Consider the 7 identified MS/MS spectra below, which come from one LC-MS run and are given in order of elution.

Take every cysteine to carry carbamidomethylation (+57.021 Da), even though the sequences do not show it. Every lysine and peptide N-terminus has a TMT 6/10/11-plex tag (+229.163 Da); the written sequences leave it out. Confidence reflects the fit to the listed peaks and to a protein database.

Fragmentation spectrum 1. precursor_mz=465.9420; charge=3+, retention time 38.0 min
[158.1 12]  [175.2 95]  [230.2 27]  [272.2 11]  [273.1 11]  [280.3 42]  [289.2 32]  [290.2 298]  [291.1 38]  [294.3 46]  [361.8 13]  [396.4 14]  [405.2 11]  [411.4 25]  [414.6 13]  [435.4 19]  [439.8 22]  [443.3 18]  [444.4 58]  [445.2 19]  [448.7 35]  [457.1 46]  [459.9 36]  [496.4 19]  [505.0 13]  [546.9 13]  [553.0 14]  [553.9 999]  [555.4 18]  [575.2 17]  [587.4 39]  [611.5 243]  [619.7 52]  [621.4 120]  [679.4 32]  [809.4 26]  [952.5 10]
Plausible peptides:
1. KPHGIDN(deam)R - 0.99
Marked peaks:
[158.1 12] [unknown]  [175.2 95] [y1]  [230.2 27] [unknown]  [272.2 11] [unknown]  [273.1 11] [unknown]  [280.3 42] [unknown]  [289.2 32] [unknown]  [290.2 298] [y2]  [291.1 38] [unknown]  [294.3 46] [b1^2]  [361.8 13] [unknown]  [396.4 14] [unknown]  [405.2 11] [unknown]  [411.4 25] [b3^2]  [414.6 13] [unknown]  [435.4 19] [unknown]  [439.8 22] [b4^2]  [443.3 18] [unknown]  [444.4 58] [unknown]  [445.2 19] [unknown]  [448.7 35] [unknown]  [457.1 46] [unknown]  [459.9 36] [unknown]  [496.4 19] [unknown]  [505.0 13] [unknown]  [546.9 13] [unknown]  [553.0 14] [unknown]  [553.9 999] [b6^2]  [555.4 18] [unknown]  [575.2 17] [unknown]  [587.4 39] [b1]  [611.5 243] [b7^2]  [619.7 52] [unknown]  [621.4 120] [unknown]  [679.4 32] [unknown]  [809.4 26] [y7]  [952.5 10] [unknown]

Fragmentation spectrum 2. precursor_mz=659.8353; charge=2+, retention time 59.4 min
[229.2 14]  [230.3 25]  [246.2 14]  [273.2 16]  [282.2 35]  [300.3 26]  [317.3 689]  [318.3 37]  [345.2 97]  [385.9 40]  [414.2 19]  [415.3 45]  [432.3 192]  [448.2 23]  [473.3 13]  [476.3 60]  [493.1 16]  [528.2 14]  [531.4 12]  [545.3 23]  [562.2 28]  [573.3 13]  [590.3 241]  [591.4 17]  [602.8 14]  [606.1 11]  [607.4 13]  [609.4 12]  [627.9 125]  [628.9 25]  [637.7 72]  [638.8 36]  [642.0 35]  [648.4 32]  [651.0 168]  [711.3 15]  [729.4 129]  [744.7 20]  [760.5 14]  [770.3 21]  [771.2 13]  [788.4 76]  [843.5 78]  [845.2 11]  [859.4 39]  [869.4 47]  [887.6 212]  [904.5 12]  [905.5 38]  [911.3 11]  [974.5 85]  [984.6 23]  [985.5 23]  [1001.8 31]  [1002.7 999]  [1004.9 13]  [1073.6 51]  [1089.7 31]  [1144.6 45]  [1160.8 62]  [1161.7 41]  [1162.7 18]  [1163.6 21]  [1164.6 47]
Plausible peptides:
1. DMNPTVN(deam)AAR - 0.99
Marked peaks:
[229.2 14] [unknown]  [230.3 25] [unknown]  [246.2 14] [y2]  [273.2 16] [unknown]  [282.2 35] [unknown]  [300.3 26] [y3-NH3]  [317.3 689] [y3 or a1]  [318.3 37] [unknown]  [345.2 97] [b1]  [385.9 40] [unknown]  [414.2 19] [unknown]  [415.3 45] [y4-NH3]  [432.3 192] [y4]  [448.2 23] [unknown]  [473.3 13] [unknown]  [476.3 60] [b2]  [493.1 16] [unknown]  [528.2 14] [unknown]  [531.4 12] [unknown]  [545.3 23] [unknown]  [562.2 28] [a3]  [573.3 13] [unknown]  [590.3 241] [b3]  [591.4 17] [b3 iso1]  [602.8 14] [unknown]  [606.1 11] [unknown]  [607.4 13] [unknown]  [609.4 12] [unknown]  [627.9 125] [unknown]  [628.9 25] [unknown]  [637.7 72] [unknown]  [638.8 36] [unknown]  [642.0 35] [unknown]  [648.4 32] [unknown]  [651.0 168] [p-H2O^2]  [711.3 15] [unknown]  [729.4 129] [y7]  [744.7 20] [unknown]  [760.5 14] [unknown]  [770.3 21] [unknown]  [771.2 13] [unknown]  [788.4 76] [b5]  [843.5 78] [y8]  [845.2 11] [unknown]  [859.4 39] [unknown]  [869.4 47] [b6-H2O]  [887.6 212] [b6]  [904.5 12] [unknown]  [905.5 38] [unknown]  [911.3 11] [unknown]  [974.5 85] [y9]  [984.6 23] [b7-H2O]  [985.5 23] [unknown]  [1001.8 31] [unknown]  [1002.7 999] [b7]  [1004.9 13] [unknown]  [1073.6 51] [b8]  [1089.7 31] [unknown]  [1144.6 45] [b9]  [1160.8 62] [unknown]  [1161.7 41] [unknown]  [1162.7 18] [unknown]  [1163.6 21] [unknown]  [1164.6 47] [unknown]

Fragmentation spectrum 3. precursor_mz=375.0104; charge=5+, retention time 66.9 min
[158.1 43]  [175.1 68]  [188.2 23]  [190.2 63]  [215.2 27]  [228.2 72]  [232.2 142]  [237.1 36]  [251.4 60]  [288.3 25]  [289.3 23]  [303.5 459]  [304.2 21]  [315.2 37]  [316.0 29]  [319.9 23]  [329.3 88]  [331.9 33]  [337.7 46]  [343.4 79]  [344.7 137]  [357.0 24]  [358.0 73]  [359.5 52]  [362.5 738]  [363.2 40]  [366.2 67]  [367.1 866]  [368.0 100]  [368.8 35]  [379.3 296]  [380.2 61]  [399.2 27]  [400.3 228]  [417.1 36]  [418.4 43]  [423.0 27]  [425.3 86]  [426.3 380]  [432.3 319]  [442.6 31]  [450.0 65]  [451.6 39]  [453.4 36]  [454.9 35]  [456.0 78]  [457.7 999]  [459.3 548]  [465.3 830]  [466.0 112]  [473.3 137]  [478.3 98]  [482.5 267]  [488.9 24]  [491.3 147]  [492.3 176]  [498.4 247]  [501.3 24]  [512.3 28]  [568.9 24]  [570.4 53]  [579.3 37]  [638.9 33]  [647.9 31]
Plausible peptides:
1. VATPHLDGHHVVFGR - 0.99
Marked peaks:
[158.1 43] [unknown]  [175.1 68] [y1]  [188.2 23] [unknown]  [190.2 63] [unknown]  [215.2 27] [y2-NH3]  [228.2 72] [unknown]  [232.2 142] [y2]  [237.1 36] [unknown]  [251.4 60] [unknown]  [288.3 25] [unknown]  [289.3 23] [unknown]  [303.5 459] [y8^3]  [304.2 21] [unknown]  [315.2 37] [unknown]  [316.0 29] [unknown]  [319.9 23] [unknown]  [329.3 88] [b1]  [331.9 33] [unknown]  [337.7 46] [unknown]  [343.4 79] [unknown]  [344.7 137] [unknown]  [357.0 24] [unknown]  [358.0 73] [unknown]  [359.5 52] [unknown]  [362.5 738] [unknown]  [363.2 40] [unknown]  [366.2 67] [unknown]  [367.1 866] [unknown]  [368.0 100] [unknown]  [368.8 35] [unknown]  [379.3 296] [y3]  [380.2 61] [y3 iso1]  [399.2 27] [unknown]  [400.3 228] [b2]  [417.1 36] [unknown]  [418.4 43] [unknown]  [423.0 27] [unknown]  [425.3 86] [b6^2 or y11^3]  [426.3 380] [y7^2]  [432.3 319] [b10^3]  [442.6 31] [unknown]  [450.0 65] [unknown]  [451.6 39] [unknown]  [453.4 36] [unknown]  [454.9 35] [unknown]  [456.0 78] [unknown]  [457.7 999] [y12^3]  [459.3 548] [unknown]  [465.3 830] [b11^3]  [466.0 112] [unknown]  [473.3 137] [a3 or b7-H2O^2]  [478.3 98] [y4]  [482.5 267] [b7^2]  [488.9 24] [unknown]  [491.3 147] [y13^3]  [492.3 176] [unknown]  [498.4 247] [b12^3]  [501.3 24] [b3]  [512.3 28] [y9^2]  [568.9 24] [y10^2]  [570.4 53] [unknown]  [579.3 37] [unknown]  [638.9 33] [unknown]  [647.9 31] [b10^2]

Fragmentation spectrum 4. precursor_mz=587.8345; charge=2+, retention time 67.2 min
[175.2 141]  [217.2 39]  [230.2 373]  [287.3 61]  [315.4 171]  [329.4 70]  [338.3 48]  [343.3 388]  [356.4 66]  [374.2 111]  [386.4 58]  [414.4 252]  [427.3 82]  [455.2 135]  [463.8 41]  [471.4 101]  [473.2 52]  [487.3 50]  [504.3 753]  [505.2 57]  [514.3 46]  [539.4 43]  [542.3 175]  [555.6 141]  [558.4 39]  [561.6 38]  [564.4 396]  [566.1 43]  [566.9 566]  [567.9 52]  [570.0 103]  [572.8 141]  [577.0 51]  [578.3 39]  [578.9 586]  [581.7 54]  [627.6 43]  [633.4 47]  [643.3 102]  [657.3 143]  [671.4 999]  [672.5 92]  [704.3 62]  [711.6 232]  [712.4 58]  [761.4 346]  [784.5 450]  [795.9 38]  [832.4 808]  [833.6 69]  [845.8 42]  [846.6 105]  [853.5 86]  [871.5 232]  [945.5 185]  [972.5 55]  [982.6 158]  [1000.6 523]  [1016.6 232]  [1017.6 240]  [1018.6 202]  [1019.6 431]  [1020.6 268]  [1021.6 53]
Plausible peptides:
1. LAGAQ(deam)LSER - 0.99
Marked peaks:
[175.2 141] [y1]  [217.2 39] [unknown]  [230.2 373] [unknown]  [287.3 61] [unknown]  [315.4 171] [a1]  [329.4 70] [unknown]  [338.3 48] [unknown]  [343.3 388] [b1]  [356.4 66] [unknown]  [374.2 111] [y3-NH3]  [386.4 58] [a2]  [414.4 252] [b2]  [427.3 82] [unknown]  [455.2 135] [unknown]  [463.8 41] [unknown]  [471.4 101] [b3]  [473.2 52] [unknown]  [487.3 50] [y4-NH3]  [504.3 753] [y4]  [505.2 57] [y4 iso1]  [514.3 46] [unknown]  [539.4 43] [unknown]  [542.3 175] [b4]  [555.6 141] [unknown]  [558.4 39] [unknown]  [561.6 38] [unknown]  [564.4 396] [unknown]  [566.1 43] [unknown]  [566.9 566] [unknown]  [567.9 52] [unknown]  [570.0 103] [unknown]  [572.8 141] [unknown]  [577.0 51] [unknown]  [578.3 39] [unknown]  [578.9 586] [p-H2O^2]  [581.7 54] [unknown]  [627.6 43] [unknown]  [633.4 47] [y5]  [643.3 102] [unknown]  [657.3 143] [unknown]  [671.4 999] [b5]  [672.5 92] [b5 iso1]  [704.3 62] [y6]  [711.6 232] [unknown]  [712.4 58] [unknown]  [761.4 346] [y7]  [784.5 450] [b6]  [795.9 38] [unknown]  [832.4 808] [y8]  [833.6 69] [unknown]  [845.8 42] [unknown]  [846.6 105] [unknown]  [853.5 86] [b7-H2O]  [871.5 232] [b7]  [945.5 185] [unknown]  [972.5 55] [a8]  [982.6 158] [b8-H2O]  [1000.6 523] [b8]  [1016.6 232] [unknown]  [1017.6 240] [unknown]  [1018.6 202] [unknown]  [1019.6 431] [unknown]  [1020.6 268] [unknown]  [1021.6 53] [unknown]

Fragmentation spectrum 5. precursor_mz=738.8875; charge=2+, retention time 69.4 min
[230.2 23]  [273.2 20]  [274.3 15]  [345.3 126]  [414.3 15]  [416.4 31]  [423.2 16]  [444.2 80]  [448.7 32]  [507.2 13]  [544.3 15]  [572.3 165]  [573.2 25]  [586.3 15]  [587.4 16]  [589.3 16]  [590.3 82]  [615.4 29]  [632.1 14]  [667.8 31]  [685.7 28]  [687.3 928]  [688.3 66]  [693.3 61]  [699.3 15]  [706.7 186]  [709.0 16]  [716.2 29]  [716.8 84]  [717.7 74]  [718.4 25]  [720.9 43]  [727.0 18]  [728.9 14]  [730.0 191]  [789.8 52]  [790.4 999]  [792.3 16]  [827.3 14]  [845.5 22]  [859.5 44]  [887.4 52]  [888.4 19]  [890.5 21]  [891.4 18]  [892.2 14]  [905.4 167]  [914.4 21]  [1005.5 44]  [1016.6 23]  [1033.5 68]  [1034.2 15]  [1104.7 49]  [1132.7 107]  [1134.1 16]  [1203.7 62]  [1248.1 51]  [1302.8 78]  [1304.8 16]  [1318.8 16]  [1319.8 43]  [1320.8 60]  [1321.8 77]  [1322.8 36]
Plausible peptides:
1. DVQN(deam)GTCVVVR - 0.99
Marked peaks:
[230.2 23] [unknown]  [273.2 20] [unknown]  [274.3 15] [unknown]  [345.3 126] [b1]  [414.3 15] [unknown]  [416.4 31] [a2]  [423.2 16] [unknown]  [444.2 80] [b2]  [448.7 32] [unknown]  [507.2 13] [unknown]  [544.3 15] [unknown]  [572.3 165] [b3]  [573.2 25] [b3 iso1]  [586.3 15] [unknown]  [587.4 16] [unknown]  [589.3 16] [unknown]  [590.3 82] [unknown]  [615.4 29] [y5-NH3]  [632.1 14] [unknown]  [667.8 31] [unknown]  [685.7 28] [unknown]  [687.3 928] [b4]  [688.3 66] [b4 iso1]  [693.3 61] [unknown]  [699.3 15] [unknown]  [706.7 186] [unknown]  [709.0 16] [unknown]  [716.2 29] [unknown]  [716.8 84] [unknown]  [717.7 74] [unknown]  [718.4 25] [unknown]  [720.9 43] [unknown]  [727.0 18] [unknown]  [728.9 14] [unknown]  [730.0 191] [p-H2O^2]  [789.8 52] [unknown]  [790.4 999] [y7]  [792.3 16] [unknown]  [827.3 14] [unknown]  [845.5 22] [b6]  [859.5 44] [unknown]  [887.4 52] [y8-H2O]  [888.4 19] [unknown]  [890.5 21] [unknown]  [891.4 18] [unknown]  [892.2 14] [unknown]  [905.4 167] [y8]  [914.4 21] [unknown]  [1005.5 44] [b7]  [1016.6 23] [y9-NH3]  [1033.5 68] [y9]  [1034.2 15] [unknown]  [1104.7 49] [b8]  [1132.7 107] [y10]  [1134.1 16] [unknown]  [1203.7 62] [b9]  [1248.1 51] [unknown]  [1302.8 78] [b10]  [1304.8 16] [unknown]  [1318.8 16] [unknown]  [1319.8 43] [unknown]  [1320.8 60] [unknown]  [1321.8 77] [unknown]  [1322.8 36] [unknown]

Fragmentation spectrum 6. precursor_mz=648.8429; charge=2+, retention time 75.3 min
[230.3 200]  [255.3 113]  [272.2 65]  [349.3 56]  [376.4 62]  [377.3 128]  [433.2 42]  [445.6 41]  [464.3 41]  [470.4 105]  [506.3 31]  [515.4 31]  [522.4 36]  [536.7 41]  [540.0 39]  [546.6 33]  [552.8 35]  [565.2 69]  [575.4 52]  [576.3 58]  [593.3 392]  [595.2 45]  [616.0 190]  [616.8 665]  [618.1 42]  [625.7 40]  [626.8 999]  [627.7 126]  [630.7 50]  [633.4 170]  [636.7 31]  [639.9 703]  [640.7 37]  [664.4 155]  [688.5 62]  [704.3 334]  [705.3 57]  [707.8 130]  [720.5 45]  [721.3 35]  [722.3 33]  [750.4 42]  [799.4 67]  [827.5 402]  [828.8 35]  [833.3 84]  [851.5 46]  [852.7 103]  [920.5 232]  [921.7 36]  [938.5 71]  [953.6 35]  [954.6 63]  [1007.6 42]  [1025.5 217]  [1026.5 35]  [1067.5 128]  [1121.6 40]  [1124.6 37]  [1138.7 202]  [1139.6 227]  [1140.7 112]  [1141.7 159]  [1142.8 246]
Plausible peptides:
1. FSEAYPTPR - 0.99
Marked peaks:
[230.3 200] [unknown]  [255.3 113] [y2-NH3]  [272.2 65] [y2]  [349.3 56] [a1]  [376.4 62] [unknown]  [377.3 128] [b1]  [433.2 42] [unknown]  [445.6 41] [unknown]  [464.3 41] [b2]  [470.4 105] [y4]  [506.3 31] [unknown]  [515.4 31] [unknown]  [522.4 36] [unknown]  [536.7 41] [unknown]  [540.0 39] [unknown]  [546.6 33] [unknown]  [552.8 35] [unknown]  [565.2 69] [unknown]  [575.4 52] [b3-H2O]  [576.3 58] [unknown]  [593.3 392] [b3]  [595.2 45] [unknown]  [616.0 190] [unknown]  [616.8 665] [unknown]  [618.1 42] [unknown]  [625.7 40] [unknown]  [626.8 999] [unknown]  [627.7 126] [unknown]  [630.7 50] [unknown]  [633.4 170] [y5]  [636.7 31] [unknown]  [639.9 703] [p-H2O^2]  [640.7 37] [unknown]  [664.4 155] [b4]  [688.5 62] [unknown]  [704.3 334] [y6]  [705.3 57] [y6 iso1]  [707.8 130] [unknown]  [720.5 45] [unknown]  [721.3 35] [unknown]  [722.3 33] [unknown]  [750.4 42] [unknown]  [799.4 67] [a5]  [827.5 402] [b5]  [828.8 35] [unknown]  [833.3 84] [y7]  [851.5 46] [unknown]  [852.7 103] [unknown]  [920.5 232] [y8]  [921.7 36] [y8 iso1]  [938.5 71] [unknown]  [953.6 35] [unknown]  [954.6 63] [unknown]  [1007.6 42] [b7-H2O]  [1025.5 217] [b7]  [1026.5 35] [b7 iso1]  [1067.5 128] [unknown]  [1121.6 40] [unknown]  [1124.6 37] [unknown]  [1138.7 202] [unknown]  [1139.6 227] [unknown]  [1140.7 112] [unknown]  [1141.7 159] [unknown]  [1142.8 246] [unknown]

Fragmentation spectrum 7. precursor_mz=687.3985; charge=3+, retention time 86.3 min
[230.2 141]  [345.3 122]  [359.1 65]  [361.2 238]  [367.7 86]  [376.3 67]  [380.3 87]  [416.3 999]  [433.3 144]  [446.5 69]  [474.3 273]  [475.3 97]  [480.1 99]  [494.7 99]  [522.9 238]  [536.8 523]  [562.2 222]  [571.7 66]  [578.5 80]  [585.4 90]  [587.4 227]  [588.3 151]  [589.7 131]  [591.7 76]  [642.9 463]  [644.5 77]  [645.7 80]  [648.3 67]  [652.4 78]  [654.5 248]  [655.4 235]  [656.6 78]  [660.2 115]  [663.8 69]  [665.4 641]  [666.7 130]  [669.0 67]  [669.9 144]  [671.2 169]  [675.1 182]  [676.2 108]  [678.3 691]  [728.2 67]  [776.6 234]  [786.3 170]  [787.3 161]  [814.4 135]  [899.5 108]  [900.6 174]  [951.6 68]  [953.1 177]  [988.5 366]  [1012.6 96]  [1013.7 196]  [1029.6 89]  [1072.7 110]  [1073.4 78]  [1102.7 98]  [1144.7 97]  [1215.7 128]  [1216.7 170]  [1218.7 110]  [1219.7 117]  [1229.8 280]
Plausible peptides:
1. EKN(deam)AGIPDTLEGK - 0.98
Marked peaks:
[230.2 141] [unknown]  [345.3 122] [unknown]  [359.1 65] [unknown]  [361.2 238] [unknown]  [367.7 86] [unknown]  [376.3 67] [y1]  [380.3 87] [unknown]  [416.3 999] [b3^2]  [433.3 144] [y2]  [446.5 69] [y6^2]  [474.3 273] [unknown]  [475.3 97] [unknown]  [480.1 99] [unknown]  [494.7 99] [y7^2]  [522.9 238] [unknown]  [536.8 523] [b6^2]  [562.2 222] [y3]  [571.7 66] [unknown]  [578.5 80] [unknown]  [585.4 90] [b7^2]  [587.4 227] [unknown]  [588.3 151] [unknown]  [589.7 131] [unknown]  [591.7 76] [unknown]  [642.9 463] [b8^2]  [644.5 77] [unknown]  [645.7 80] [unknown]  [648.3 67] [unknown]  [652.4 78] [unknown]  [654.5 248] [unknown]  [655.4 235] [unknown]  [656.6 78] [unknown]  [660.2 115] [unknown]  [663.8 69] [y11-H2O^2]  [665.4 641] [unknown]  [666.7 130] [unknown]  [669.0 67] [unknown]  [669.9 144] [unknown]  [671.2 169] [unknown]  [675.1 182] [unknown]  [676.2 108] [unknown]  [678.3 691] [unknown]  [728.2 67] [unknown]  [776.6 234] [y5]  [786.3 170] [unknown]  [787.3 161] [unknown]  [814.4 135] [b11^2 or b3-NH3]  [899.5 108] [unknown]  [900.6 174] [unknown]  [951.6 68] [unknown]  [953.1 177] [unknown]  [988.5 366] [y7]  [1012.6 96] [unknown]  [1013.7 196] [unknown]  [1029.6 89] [unknown]  [1072.7 110] [b6]  [1073.4 78] [unknown]  [1102.7 98] [unknown]  [1144.7 97] [unknown]  [1215.7 128] [unknown]  [1216.7 170] [unknown]  [1218.7 110] [unknown]  [1219.7 117] [unknown]  [1229.8 280] [y10]

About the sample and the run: organism=Paratrimastix pyriformis. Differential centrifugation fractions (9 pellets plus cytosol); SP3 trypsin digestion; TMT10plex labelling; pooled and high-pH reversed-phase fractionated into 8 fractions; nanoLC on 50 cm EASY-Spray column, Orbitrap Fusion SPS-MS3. Sample details: material: cells; tmt channels: differential centrifugation subcellular fractions (LOPIT). Protein digestion was performed with trypsin. Measured on Orbitrap Fusion (CID). MS2 resolution: low (0.5 m/z tolerance).